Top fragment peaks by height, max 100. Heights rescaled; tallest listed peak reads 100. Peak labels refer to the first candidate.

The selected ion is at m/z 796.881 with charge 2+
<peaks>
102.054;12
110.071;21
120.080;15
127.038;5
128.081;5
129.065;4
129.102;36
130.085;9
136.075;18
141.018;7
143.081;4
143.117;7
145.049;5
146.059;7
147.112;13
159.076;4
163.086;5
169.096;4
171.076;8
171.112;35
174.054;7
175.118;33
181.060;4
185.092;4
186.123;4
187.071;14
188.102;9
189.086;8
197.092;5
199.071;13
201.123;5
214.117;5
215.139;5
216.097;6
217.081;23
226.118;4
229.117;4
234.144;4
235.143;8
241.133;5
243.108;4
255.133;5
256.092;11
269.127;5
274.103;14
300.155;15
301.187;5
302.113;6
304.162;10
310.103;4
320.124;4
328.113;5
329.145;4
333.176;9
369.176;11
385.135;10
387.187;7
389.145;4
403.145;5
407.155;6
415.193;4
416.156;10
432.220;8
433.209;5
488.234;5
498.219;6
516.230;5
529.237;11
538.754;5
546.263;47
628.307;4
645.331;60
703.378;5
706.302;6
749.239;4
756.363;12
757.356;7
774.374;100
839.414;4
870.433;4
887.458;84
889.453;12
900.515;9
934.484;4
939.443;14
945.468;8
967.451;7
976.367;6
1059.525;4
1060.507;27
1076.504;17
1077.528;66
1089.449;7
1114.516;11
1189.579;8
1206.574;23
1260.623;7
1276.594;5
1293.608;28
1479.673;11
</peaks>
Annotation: 774.37 -> y6, 887.46 -> y7, 1077.53 -> y8, 645.33 -> y5, 546.26 -> y4, 171.11 -> b2, 175.12 -> y1, 1293.61 -> y10, 1060.51 -> y8-NH3, 1206.57 -> y9, 217.08 -> int ES, 300.16 -> b3, 187.07 -> int GE, 274.10 -> int GES, 199.07 -> int ES-H2O, 102.05 -> immonium E, 756.36 -> y6-H2O, 256.09 -> int GES-H2O, 369.18 -> b4-H2O, 529.24 -> y4-NH3, 1479.67 -> y12, 304.16 -> y2, 432.22 -> y3, 189.09 -> int ES-CO, 387.19 -> b4, 143.12 -> a2, 706.30 -> b6, 302.11 -> int EW[Trp->Kynurenin]-H2O, 498.22 -> b5-H2O, 407.16 -> int SEW[Trp->Kynurenin], 488.23 -> a5, 201.12 -> int EV-CO, 214.12 -> int VN, 516.23 -> b5, 403.15 -> int GESE, 433.21 -> int EW[Trp->Kynurenin]L, 870.43 -> y7-NH3, 159.08 -> int GE-CO, 229.12 -> int EV, 389.15 -> int SEW[Trp->Kynurenin]-H2O, 1059.53 -> y8-H2O, 320.12 -> int EW[Trp->Kynurenin], 628.31 -> y5-NH3, 186.12 -> int VN-CO, 243.11 -> int NQ, 415.19 -> y3-NH3
Best match: LGESEW[Trp->Kynurenin]LEVNQER
Probability correct: 0.90
Order taken from the database: none

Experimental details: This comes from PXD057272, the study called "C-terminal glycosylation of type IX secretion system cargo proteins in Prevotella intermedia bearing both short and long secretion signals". This one is from Prevotella intermedia ATCC 25611 = DSM 20706. Sample details: strain: ATCC 25611; medium: brain-heart infusion and tryptic soy broth with hemin, vitamin K and cysteine; time: 24 h growth. The protease here was trypsin. The experiment used Orbitrap Fusion Lumos as its mass spectrometer.